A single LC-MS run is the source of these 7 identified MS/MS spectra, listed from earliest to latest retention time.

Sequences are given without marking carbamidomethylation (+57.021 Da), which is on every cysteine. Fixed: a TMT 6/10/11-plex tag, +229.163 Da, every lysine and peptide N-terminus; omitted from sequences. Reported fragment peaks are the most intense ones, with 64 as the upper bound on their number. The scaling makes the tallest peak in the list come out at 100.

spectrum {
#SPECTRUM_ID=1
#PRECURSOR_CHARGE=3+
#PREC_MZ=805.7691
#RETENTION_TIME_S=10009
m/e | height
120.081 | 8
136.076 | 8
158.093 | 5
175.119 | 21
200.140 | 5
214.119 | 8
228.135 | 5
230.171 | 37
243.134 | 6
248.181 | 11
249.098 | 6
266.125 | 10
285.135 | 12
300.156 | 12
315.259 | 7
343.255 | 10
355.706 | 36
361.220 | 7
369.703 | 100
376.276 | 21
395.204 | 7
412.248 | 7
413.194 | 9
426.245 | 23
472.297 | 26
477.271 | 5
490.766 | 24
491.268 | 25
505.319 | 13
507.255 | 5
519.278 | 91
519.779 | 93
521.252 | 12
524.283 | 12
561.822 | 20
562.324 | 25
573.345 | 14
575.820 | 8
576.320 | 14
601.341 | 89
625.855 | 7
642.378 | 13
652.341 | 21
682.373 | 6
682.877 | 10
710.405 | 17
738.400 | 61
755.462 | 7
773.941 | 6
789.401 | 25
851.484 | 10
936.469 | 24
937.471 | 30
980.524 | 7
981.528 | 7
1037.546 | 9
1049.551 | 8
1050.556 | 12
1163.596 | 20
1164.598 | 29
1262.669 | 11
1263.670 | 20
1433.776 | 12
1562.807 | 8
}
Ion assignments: 175.119 [y1]; 361.220 [y3]; 524.283 [y4]; 652.341 [y5]; 789.401 [y6]; 395.204 [y6²⁺]; 936.469 [y7]; 1049.551 [y8]; 1163.596 [y9]; 1262.669 [y10]; 343.255 [b1]; 472.297 [b2]; 601.341 [b3]; 738.400 [b4]; 369.703 [b4²⁺]; 851.484 [b5]; 426.245 [b5²⁺]; 980.524 [b6]; 490.766 [b6²⁺]; 1037.546 [b7]; 519.278 [b7²⁺]; 575.820 [b8²⁺]; 682.373 [b10²⁺]; 158.093 [y1-NH3]; 507.255 [y4-NH3]; 315.259 [a1]; 573.345 [a3]; 710.405 [a4]; 200.140 [int NI-CO]; 214.119 [int VN]; 228.135 [int NI]; 243.134 [int LE]; 266.125 [int HQ]; 285.135 [int FH]; 300.156 [int LEG]; 413.194 [int FHQ]; 120.081 [Imm-F]; 136.076 [Imm-Y]; 230.171 [cleaved tag]; 491.268 [b6²⁺+i]; 519.779 [b7²⁺+i]; 576.320 [b8²⁺+i]; 682.877 [b10²⁺+i]; 937.471 [y7+i]; 981.528 [b6+i]; 1050.556 [y8+i]; 1164.598 [y9+i]; 1263.670 [y10+i]
Ranking: {"LEEHLEGIVNIFHQYSVR selected as M+3": 0.98}
Elemental formula: C107[13C]4H171N28[15N]O31

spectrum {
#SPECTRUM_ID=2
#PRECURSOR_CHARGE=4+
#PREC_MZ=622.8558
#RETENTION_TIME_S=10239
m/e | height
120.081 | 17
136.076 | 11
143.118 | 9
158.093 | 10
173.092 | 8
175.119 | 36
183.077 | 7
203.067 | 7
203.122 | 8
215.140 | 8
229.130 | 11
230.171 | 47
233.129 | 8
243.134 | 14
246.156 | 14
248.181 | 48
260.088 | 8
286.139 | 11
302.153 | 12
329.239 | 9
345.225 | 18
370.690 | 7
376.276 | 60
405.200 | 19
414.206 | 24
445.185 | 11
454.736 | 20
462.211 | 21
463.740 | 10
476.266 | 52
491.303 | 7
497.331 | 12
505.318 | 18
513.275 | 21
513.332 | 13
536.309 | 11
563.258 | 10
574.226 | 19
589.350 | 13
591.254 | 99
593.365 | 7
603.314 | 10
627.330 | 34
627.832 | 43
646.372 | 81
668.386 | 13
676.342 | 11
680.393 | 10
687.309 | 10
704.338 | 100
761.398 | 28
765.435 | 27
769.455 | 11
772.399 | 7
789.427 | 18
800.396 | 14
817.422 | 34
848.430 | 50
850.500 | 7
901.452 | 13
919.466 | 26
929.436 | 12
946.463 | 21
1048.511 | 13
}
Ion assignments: 376.276 [y1]; 505.318 [y2]; 668.386 [y3]; 765.435 [y4]; 603.314 [b4]; 370.690 [b5²⁺]; 414.206 [b6²⁺]; 463.740 [b7²⁺]; 513.275 [b8²⁺]; 627.330 [b10²⁺]; 405.200 [b6-H2O²⁺]; 454.736 [b7-H2O²⁺]; 136.076 [Imm-Y]; 230.171 [cleaved tag]; 627.832 [b10²⁺+i]
Ranking: {"NMGAHSVVLDLLQIPYEK selected as M+3": 0.99}
Elemental formula: C107[13C]8H187N25[15N]2O31S

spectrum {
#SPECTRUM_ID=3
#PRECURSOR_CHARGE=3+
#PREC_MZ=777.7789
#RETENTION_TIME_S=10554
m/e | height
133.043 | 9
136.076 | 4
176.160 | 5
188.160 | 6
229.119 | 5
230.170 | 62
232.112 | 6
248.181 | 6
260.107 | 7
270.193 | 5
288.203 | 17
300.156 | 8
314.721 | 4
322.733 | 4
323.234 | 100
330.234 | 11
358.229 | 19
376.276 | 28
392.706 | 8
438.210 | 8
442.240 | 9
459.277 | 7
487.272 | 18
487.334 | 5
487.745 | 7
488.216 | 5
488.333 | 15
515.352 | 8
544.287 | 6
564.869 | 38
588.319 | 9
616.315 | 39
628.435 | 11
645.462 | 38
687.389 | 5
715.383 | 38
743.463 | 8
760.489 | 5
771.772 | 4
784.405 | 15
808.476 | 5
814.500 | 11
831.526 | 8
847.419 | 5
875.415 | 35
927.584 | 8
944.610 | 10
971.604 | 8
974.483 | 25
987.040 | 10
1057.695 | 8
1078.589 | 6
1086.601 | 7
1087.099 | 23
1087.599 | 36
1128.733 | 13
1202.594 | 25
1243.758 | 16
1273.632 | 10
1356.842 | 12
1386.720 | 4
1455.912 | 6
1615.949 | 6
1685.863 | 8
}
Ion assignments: 376.276 [y1]; 645.462 [y3]; 323.234 [y3²⁺]; 760.489 [y4]; 831.526 [y5]; 944.610 [y6]; 1057.695 [y7]; 1128.733 [y8]; 564.869 [y8²⁺]; 1243.758 [y9]; 1356.842 [y10]; 1455.912 [y11]; 1615.949 [y12]; 808.476 [y12²⁺]; 358.229 [b1]; 487.272 [b2]; 616.315 [b3]; 715.383 [b4]; 875.415 [b5]; 974.483 [b6]; 1202.594 [b8]; 1273.632 [b9]; 1386.720 [b10]; 1685.863 [b13]; 515.352 [y2-NH3]; 628.435 [y3-NH3]; 314.721 [y3-NH3²⁺]; 743.463 [y4-NH3]; 814.500 [y5-NH3]; 927.584 [y6-NH3]; 330.234 [a1]; 459.277 [a2]; 588.319 [a3]; 687.389 [a4]; 847.419 [a5]; 771.772 [p-NH3³⁺]; 229.119 [int EV]; 232.112 [int VC-CO]; 260.107 [int VC]; 270.193 [int IR]; 300.156 [int IDA]; 488.216 [int EVCV]; 133.043 [Imm-C(cam)]; 230.170 [cleaved tag]
Ranking: {"QEEVCVIDALLADIRK selected as M+1": 0.99}
Elemental formula: C96[13C]8H178N24[15N]2O31S

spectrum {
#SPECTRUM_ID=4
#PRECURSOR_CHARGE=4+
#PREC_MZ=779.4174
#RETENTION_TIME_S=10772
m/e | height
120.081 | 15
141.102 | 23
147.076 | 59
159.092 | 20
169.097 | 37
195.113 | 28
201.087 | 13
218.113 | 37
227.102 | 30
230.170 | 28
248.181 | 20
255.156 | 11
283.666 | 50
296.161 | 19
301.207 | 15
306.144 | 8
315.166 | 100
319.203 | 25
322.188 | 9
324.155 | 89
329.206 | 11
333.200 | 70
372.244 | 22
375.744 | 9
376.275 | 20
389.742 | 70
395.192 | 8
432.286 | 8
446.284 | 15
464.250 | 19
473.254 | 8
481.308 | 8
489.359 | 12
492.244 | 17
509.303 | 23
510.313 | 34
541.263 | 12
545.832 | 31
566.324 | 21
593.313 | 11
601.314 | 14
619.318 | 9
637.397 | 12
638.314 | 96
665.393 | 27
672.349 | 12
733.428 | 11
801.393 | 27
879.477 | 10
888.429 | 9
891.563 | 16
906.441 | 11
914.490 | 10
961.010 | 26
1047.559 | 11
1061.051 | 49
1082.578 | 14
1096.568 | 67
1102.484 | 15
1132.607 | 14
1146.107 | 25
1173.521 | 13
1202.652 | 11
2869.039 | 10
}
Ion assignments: 147.076 [y1]; 218.113 [y2]; 315.166 [y3]; 541.263 [y5]; 638.314 [y6]; 301.207 [b1]; 372.244 [b2]; 509.303 [b3]; 255.156 [b3²⁺]; 566.324 [b4]; 283.666 [b4²⁺]; 665.393 [b5]; 333.200 [b5²⁺]; 389.742 [b6²⁺]; 891.563 [b7]; 446.284 [b7²⁺]; 510.313 [b8²⁺]; 545.832 [b9²⁺]; 961.010 [b16²⁺]; 1061.051 [b18²⁺]; 1096.568 [b19²⁺]; 1146.107 [b20²⁺]; 1202.652 [b21²⁺]; 201.087 [y2-NH3]; 481.308 [a3]; 637.397 [a5]; 141.102 [int AP-CO]; 169.097 [int AP]; 195.113 [int PP]; 227.102 [int PE]; 306.144 [int PPE-H2O]; 324.155 [int PPE]; 395.192 [int APPE]; 492.244 [int PPEPA]; 230.170 [cleaved tag]
Ranking: {"AAHGVLLQALDEMRADAEAVLAPPEPAQ selected as M+2": 0.99}
Elemental formula: C133[13C]4H223N36[15N]O43S

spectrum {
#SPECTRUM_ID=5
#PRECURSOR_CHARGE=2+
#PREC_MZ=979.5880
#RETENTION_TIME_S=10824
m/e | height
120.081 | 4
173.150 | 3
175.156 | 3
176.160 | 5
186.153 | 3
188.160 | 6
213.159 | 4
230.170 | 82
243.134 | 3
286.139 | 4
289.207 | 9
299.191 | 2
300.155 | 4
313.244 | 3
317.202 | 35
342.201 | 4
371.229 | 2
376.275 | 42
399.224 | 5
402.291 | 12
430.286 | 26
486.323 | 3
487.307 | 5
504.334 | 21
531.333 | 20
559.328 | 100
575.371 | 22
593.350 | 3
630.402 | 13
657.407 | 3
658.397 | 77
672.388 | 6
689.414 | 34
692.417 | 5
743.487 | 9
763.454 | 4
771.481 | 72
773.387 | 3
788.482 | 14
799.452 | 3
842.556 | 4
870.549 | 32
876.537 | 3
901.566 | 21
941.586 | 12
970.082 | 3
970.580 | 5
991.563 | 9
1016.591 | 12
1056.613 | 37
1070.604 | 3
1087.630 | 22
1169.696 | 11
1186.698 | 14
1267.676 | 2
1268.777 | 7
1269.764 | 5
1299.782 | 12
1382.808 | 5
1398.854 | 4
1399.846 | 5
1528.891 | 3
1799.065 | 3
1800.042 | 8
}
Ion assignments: 376.275 [y1]; 504.334 [y2]; 575.371 [y3]; 689.414 [y4]; 788.482 [y5]; 901.566 [y6]; 1016.591 [y7]; 1087.630 [y8]; 1186.698 [y9]; 1299.782 [y10]; 1398.854 [y11]; 317.202 [b1]; 430.286 [b2]; 559.328 [b3]; 658.397 [b4]; 771.481 [b5]; 870.549 [b6]; 941.586 [b7]; 1056.613 [b8]; 1169.696 [b9]; 1268.777 [b10]; 1382.808 [b11]; 486.323 [y2-H2O]; 487.307 [y2-NH3]; 672.388 [y4-NH3]; 1070.604 [y8-NH3]; 289.207 [a1]; 402.291 [a2]; 531.333 [a3]; 630.402 [a4]; 743.487 [a5]; 842.556 [a6]; 970.082 [p-H2O²⁺]; 970.580 [p-NH3²⁺]; 213.159 [int VL]; 243.134 [int LE]; 286.139 [int VAD]; 300.155 [int ADL]; 342.201 [int LEV]; 399.224 [int LVAD]; 230.170 [cleaved tag]; 1399.846 [y11+i]
Ranking: {"SLEVLVADLVNAQK selected as M+1": 0.99}
Elemental formula: C82[13C]8H155N19[15N]2O26

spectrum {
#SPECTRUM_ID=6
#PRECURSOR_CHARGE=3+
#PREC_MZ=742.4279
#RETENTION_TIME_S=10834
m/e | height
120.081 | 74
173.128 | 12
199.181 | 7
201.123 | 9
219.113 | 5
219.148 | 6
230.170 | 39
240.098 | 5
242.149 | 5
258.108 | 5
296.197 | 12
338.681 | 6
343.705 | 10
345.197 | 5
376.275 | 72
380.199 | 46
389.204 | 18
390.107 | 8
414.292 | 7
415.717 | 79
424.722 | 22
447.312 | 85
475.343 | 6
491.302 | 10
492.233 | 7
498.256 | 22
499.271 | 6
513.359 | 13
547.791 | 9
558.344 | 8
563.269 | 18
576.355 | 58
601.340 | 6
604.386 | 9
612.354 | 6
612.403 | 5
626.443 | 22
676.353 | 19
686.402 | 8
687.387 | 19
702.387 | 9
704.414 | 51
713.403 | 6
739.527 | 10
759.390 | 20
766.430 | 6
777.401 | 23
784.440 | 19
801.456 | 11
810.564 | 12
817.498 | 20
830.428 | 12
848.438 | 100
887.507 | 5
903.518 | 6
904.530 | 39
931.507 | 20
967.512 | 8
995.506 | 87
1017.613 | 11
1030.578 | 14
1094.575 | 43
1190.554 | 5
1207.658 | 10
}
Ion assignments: 376.275 [y1]; 447.312 [y2]; 576.355 [y3]; 704.414 [y4]; 817.498 [y5]; 904.530 [y6]; 1017.613 [y7]; 345.197 [b1]; 492.233 [b2]; 563.269 [b3]; 676.353 [b4]; 777.401 [b5]; 848.438 [b6]; 995.506 [b7]; 1094.575 [b8]; 1207.658 [b9]; 558.344 [y3-H2O]; 686.402 [y4-H2O]; 687.387 [y4-NH3]; 343.705 [y4-H2O²⁺]; 887.507 [y6-NH3]; 499.271 [b3-CH4SO]; 612.354 [b4-CH4SO]; 713.403 [b5-CH4SO]; 759.390 [b5-H2O]; 784.440 [b6-CH4SO]; 830.428 [b6-H2O]; 931.507 [b7-CH4SO]; 1030.578 [b8-CH4SO]; 967.512 [a7]; 173.128 [int IS-CO]; 201.123 [int IS]; 219.113 [int AF]; 240.098 [int QE-H2O]; 242.149 [int LQ]; 258.108 [int QE]; 120.081 [Imm-F]; 230.170 [cleaved tag]
Ranking: {"DM[+15.9949]ALTAFVLISLQEAK selected as M+1": 0.99}
Elemental formula: C95[13C]8H172N20[15N]2O29S

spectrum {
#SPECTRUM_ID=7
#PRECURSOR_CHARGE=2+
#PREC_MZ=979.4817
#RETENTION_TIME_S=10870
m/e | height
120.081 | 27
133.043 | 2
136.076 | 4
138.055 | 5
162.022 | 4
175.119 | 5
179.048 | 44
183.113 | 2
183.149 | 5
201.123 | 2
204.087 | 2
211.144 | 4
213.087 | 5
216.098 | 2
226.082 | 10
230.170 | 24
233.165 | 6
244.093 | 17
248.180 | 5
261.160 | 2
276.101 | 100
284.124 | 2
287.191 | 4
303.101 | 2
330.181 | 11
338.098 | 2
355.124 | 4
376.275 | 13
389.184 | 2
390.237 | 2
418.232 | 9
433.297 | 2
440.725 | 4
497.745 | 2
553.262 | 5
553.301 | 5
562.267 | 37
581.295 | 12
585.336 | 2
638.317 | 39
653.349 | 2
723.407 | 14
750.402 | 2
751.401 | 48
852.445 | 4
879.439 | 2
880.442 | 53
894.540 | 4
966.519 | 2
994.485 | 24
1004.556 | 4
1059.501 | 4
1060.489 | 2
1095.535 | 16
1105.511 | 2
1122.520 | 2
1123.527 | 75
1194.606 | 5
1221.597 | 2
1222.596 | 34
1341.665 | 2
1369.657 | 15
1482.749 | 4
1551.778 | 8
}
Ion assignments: 179.048 [y1]; 276.101 [y2]; 389.184 [y3]; 287.191 [b1]; 418.232 [b2]; 581.295 [b3]; 638.317 [b4]; 751.401 [b5]; 880.442 [b6]; 994.485 [b7]; 1123.527 [b8]; 1222.596 [b9]; 1369.657 [b10]; 1482.749 [b11]; 1105.511 [b8-H2O]; 1551.778 [b12-H2O]; 390.237 [a2]; 553.301 [a3]; 723.407 [a5]; 852.445 [a6]; 1095.535 [a8]; 1194.606 [a9]; 1341.665 [a10]; 183.113 [int LS-H2O]; 183.149 [int LP-CO]; 201.123 [int LS]; 211.144 [int LP]; 216.098 [int EN-CO]; 226.082 [int EN-H2O]; 233.165 [int FL-CO]; 244.093 [int EN]; 261.160 [int FL]; 120.081 [Imm-F]; 133.043 [Imm-C(cam)]; 136.076 [Imm-Y]; 230.170 [cleaved tag]
Ranking: {"GMYGIENEVFLSLPC": 0.99}
Elemental formula: C85[13C]4H137N18[15N]O26S2
Specificity: one end was not made by the enzyme

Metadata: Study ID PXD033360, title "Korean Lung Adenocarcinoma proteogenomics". The material is from Homo sapiens. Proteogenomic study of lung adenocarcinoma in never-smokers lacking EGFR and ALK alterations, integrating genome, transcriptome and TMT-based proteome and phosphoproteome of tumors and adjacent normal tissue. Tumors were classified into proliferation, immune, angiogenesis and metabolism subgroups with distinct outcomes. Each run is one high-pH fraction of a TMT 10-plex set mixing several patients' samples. Conditions of this sample: material: lung tissue; clinical group: never-smoker lung adenocarcinoma without EGFR or ALK alteration; extract: tryptic peptides, high-pH reversed-phase fraction, global proteome; fraction: 18. The peptides result from digestion with trypsin. The peptide ions were fragmented by HCD; the mass spectrometer was Q Exactive.